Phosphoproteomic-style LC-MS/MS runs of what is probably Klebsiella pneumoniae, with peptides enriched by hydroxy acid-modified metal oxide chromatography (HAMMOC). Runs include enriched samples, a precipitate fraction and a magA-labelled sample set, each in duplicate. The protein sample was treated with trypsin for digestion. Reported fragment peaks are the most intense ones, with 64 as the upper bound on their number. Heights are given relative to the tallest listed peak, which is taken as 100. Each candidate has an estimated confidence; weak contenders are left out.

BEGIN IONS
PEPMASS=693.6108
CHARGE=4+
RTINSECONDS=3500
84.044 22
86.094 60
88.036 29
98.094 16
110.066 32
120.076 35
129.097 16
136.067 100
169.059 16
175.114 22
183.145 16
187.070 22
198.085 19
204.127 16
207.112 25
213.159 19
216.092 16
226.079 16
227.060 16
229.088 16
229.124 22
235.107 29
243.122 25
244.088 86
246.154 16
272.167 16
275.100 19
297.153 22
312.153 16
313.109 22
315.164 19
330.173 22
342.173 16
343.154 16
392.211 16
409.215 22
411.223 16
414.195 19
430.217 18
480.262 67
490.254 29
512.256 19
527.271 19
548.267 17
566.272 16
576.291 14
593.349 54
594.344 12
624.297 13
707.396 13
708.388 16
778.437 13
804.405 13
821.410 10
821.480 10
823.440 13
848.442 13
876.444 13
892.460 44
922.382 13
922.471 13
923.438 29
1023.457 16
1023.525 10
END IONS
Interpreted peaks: 175.114 -> y1 +R | 246.154 -> y2 +A | 409.215 -> y3 +Y | 480.262 -> y4 +A | 593.349 -> y5 +I | 707.396 -> y6 +N | 821.410 -> y7 +N | 411.223 -> y7^2 | 892.460 -> y8 +A | 342.173 -> b3 +NQV | 229.124 -> y2-NH3 | 576.291 -> y5-NH3 | 804.405 -> y7-NH3 | 226.079 -> b2-NH3 | 823.440 -> b8-NH3 | 297.153 -> internal VSQ-H2O | 315.164 -> internal VSQ | 512.256 -> internal HLFN | 84.044 -> imm. Q-NH3 | 86.094 -> imm. L/I | 88.036 -> imm. D | 594.344 -> y5 iso1
Proposed peptide: NQVALVSQNVHLFNDTVANNIAYAR
Match confidence: highly likely, 90%
PTMs: none | Elemental formula: C121H191N37O38 | Share of listed intensity explained: 37% | Bond coverage: 9 of 24 | Residues the ladder does not order: N1-V3, A4-V17